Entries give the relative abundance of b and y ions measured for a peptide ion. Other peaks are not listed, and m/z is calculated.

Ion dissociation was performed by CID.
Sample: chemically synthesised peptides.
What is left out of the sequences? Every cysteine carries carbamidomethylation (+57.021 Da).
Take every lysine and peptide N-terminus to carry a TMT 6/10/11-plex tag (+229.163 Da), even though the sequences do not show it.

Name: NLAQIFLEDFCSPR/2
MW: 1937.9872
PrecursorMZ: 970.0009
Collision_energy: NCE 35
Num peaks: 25
344.213 16 b(1)
359.204 2 y(3)
457.297 20 b(2)
519.234 3 y(4)
528.334 23 b(3)
656.393 48 b(4)
666.303 100 y(5)
741.856 5 y(12) 2+
769.477 38 b(5)
781.330 23 y(6)
910.372 14 y(7)
916.545 26 b(6)
1023.456 16 y(8)
1029.629 17 b(7)
1158.672 18 b(8)
1170.525 46 y(9)
1273.699 68 b(9)
1283.609 24 y(10)
1411.667 20 y(11)
1420.767 5 b(10)
1482.705 27 y(12)
1580.798 4 b(11)
1595.789 11 y(13)
1667.830 5 b(12)
1764.883 2 b(13)

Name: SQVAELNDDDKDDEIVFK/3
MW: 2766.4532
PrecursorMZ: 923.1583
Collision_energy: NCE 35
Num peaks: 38
317.202 7 b(1)
376.276 16 y(1)
445.261 19 b(2)
523.344 29 y(2)
544.329 14 b(3)
615.366 14 b(4)
622.413 22 y(3)
726.429 100 y(8) 2+
735.497 20 y(4)
744.409 36 b(5)
783.943 84 y(9) 2+
837.441 7 b(11) 2+
841.456 86 y(10) 2+
857.493 16 b(6)
864.539 55 y(5)
894.954 32 b(12) 2+
898.970 5 y(11) 2+
952.468 50 b(13) 2+
955.991 11 y(12) 2+
971.536 7 b(7)
979.566 31 y(6)
1012.533 30 y(13) 2+
1016.989 26 b(14) 2+
1073.531 33 b(15) 2+
1077.054 15 y(14) 2+
1086.563 35 b(8)
1094.593 8 y(7)
1112.573 38 y(15) 2+
1123.065 34 b(16) 2+
1162.107 16 y(16) 2+
1196.600 14 b(17) 2+
1201.590 35 b(9)
1226.136 5 y(17) 2+
1316.617 45 b(10)
1451.851 3 y(8)
1566.878 1 y(9)
1681.905 1 y(10)
1788.902 2 b(12)

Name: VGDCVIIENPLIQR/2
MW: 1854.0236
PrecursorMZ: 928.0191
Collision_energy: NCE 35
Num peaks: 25
303.178 2 y(2)
329.239 9 b(1)
386.260 6 b(2)
416.262 2 y(3)
501.287 87 b(3)
529.346 1 y(4)
626.398 19 y(5)
661.318 16 b(4)
740.441 45 y(6)
760.386 27 b(5)
869.484 21 y(7)
873.470 48 b(6)
982.568 32 y(8)
986.554 23 b(7)
1095.652 29 y(9)
1115.597 37 b(8)
1194.720 13 y(10)
1229.640 32 b(9)
1326.693 1 b(10)
1354.751 100 y(11)
1439.777 8 b(11)
1469.778 6 y(12)
1526.800 34 y(13)
1552.861 8 b(12)
1680.919 8 b(13)

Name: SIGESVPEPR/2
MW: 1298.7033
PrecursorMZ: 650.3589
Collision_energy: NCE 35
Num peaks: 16
272.172 63 y(2)
317.202 6 b(1)
430.286 4 b(2)
487.308 3 b(3)
498.267 9 y(4)
597.336 3 y(5)
616.350 18 b(4)
684.367 17 y(6)
703.382 11 b(5)
802.451 34 b(6)
813.410 1 y(7)
870.432 10 y(8)
899.504 2 b(7)
983.516 7 y(9)
1028.546 100 b(8)
1125.599 1 b(9)

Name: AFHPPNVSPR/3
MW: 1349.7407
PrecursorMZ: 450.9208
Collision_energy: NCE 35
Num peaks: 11
293.171 3 b(3) 2+
301.207 3 b(1)
335.188 7 y(6) 2+
341.697 1 b(4) 2+
359.204 1 y(3)
383.714 100 y(7) 2+
540.295 1 b(8) 2+
572.315 3 y(5)
585.335 39 b(3)
669.368 8 y(6)
766.421 2 y(7)

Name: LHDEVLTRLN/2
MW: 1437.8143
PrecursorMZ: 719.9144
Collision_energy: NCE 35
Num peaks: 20
343.254 21 b(1)
402.246 2 y(3)
412.229 10 b(5) 2+
468.771 4 b(6) 2+
480.313 11 b(2)
503.294 3 y(4)
519.295 4 b(7) 2+
548.791 6 y(9) 2+
595.340 100 b(3)
597.346 67 b(8) 2+
616.378 6 y(5)
653.888 54 b(9) 2+
724.383 8 b(4)
823.451 14 b(5)
844.489 61 y(7)
936.535 13 b(6)
959.516 14 y(8)
1037.583 3 b(7)
1096.575 25 y(9)
1193.684 2 b(8)

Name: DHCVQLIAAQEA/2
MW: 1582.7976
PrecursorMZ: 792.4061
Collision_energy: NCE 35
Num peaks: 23
345.197 2 b(1)
347.156 4 y(3)
418.193 2 y(4)
482.256 2 b(2)
489.230 6 y(5)
491.753 34 b(6) 2+
548.295 32 b(7) 2+
583.813 53 b(8) 2+
602.314 4 y(6)
619.332 29 b(9) 2+
620.311 2 y(11) 2+
642.287 2 b(3)
683.361 43 b(10) 2+
715.398 3 y(7)
741.355 8 b(4)
747.882 100 b(11) 2+
843.457 2 y(8)
869.414 8 b(5)
982.498 15 b(6)
1095.582 52 b(7)
1166.619 22 b(8)
1237.656 20 b(9)
1239.615 2 y(11)

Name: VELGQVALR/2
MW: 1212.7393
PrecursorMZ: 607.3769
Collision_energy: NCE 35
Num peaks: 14
175.119 5 y(1)
288.203 2 y(2)
329.239 18 b(1)
359.240 4 y(3)
458.281 41 b(2)
571.365 20 b(3)
586.367 8 y(5)
628.387 8 b(4)
643.389 22 y(6)
756.445 100 b(5)
855.514 29 b(6)
885.515 59 y(8)
926.551 45 b(7)
1039.635 29 b(8)

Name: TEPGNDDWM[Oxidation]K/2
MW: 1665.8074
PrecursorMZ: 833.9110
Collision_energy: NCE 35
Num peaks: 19
331.218 14 b(1)
376.276 13 y(1)
460.260 87 b(2)
523.311 3 y(2)
557.313 2 b(3)
604.284 3 y(8) 2+
614.335 2 b(4)
668.806 1 y(9) 2+
709.390 76 y(3)
728.378 6 b(5)
843.405 43 b(6)
939.444 4 y(5)
958.432 100 b(7)
1053.487 2 y(6)
1110.509 3 y(7)
1144.511 23 b(8)
1207.562 72 y(8)
1291.546 6 b(9)
1336.604 6 y(9)

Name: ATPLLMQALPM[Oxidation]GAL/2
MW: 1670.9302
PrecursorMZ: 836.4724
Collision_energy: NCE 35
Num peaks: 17
301.207 2 b(1)
402.255 2 b(2)
499.308 3 b(3)
504.249 62 y(5)
612.392 3 b(4)
617.333 12 y(6)
688.370 8 y(7)
725.476 7 b(5)
816.428 8 y(8)
856.516 9 b(6)
947.469 5 y(9)
984.575 6 b(7)
1055.612 14 b(8)
1060.553 2 y(10)
1168.696 100 b(9)
1173.637 2 y(11)
1270.690 2 y(12)

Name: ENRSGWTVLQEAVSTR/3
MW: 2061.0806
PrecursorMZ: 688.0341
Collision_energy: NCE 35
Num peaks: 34
276.167 5 y(2)
315.182 9 b(3) 2+
331.677 5 y(6) 2+
359.213 18 b(1)
363.199 14 y(3)
387.209 9 b(5) 2+
462.267 14 y(4)
473.256 14 b(2)
480.248 9 b(6) 2+
530.772 27 b(7) 2+
533.304 64 y(5)
580.307 55 b(8) 2+
629.357 14 b(3)
636.849 86 b(9) 2+
645.346 23 y(11) 2+
662.347 45 y(6)
673.857 100 y(12) 2+
700.878 41 b(10) 2+
765.399 68 b(11) 2+
773.410 23 b(5)
790.405 64 y(7)
795.423 9 y(14) 2+
800.918 100 b(12) 2+
850.452 55 b(13) 2+
852.445 55 y(15) 2+
893.968 14 b(14) 2+
903.489 55 y(8)
944.492 27 b(15) 2+
1002.558 18 y(9)
1060.537 5 b(7)
1103.605 9 y(10)
1159.606 9 b(8)
1272.690 5 b(9)
1346.706 5 y(12)

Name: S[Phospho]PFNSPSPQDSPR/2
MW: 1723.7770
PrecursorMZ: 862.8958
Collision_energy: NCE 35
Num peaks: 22
272.172 4 y(2)
359.204 57 y(3)
397.169 39 b(1)
474.231 5 y(4)
602.289 2 y(5)
641.290 8 b(3)
664.815 2 y(12) 2+
699.342 22 y(6)
755.333 30 b(4)
786.374 9 y(7)
842.365 10 b(5)
883.427 53 y(8)
939.417 5 b(6)
970.459 35 y(9)
1026.449 3 b(7)
1084.502 12 y(10)
1231.570 2 y(11)
1251.561 7 b(9)
1328.623 100 y(12)
1366.588 51 b(10)
1453.620 8 b(11)
1550.673 1 b(12)

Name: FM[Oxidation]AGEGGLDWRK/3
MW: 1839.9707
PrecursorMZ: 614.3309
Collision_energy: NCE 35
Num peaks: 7
359.732 100 y(3) 2+
376.276 7 y(1)
530.809 17 y(7) 2+
532.377 3 y(2)
781.375 3 b(5)
1060.610 10 y(7)
1123.529 13 b(9)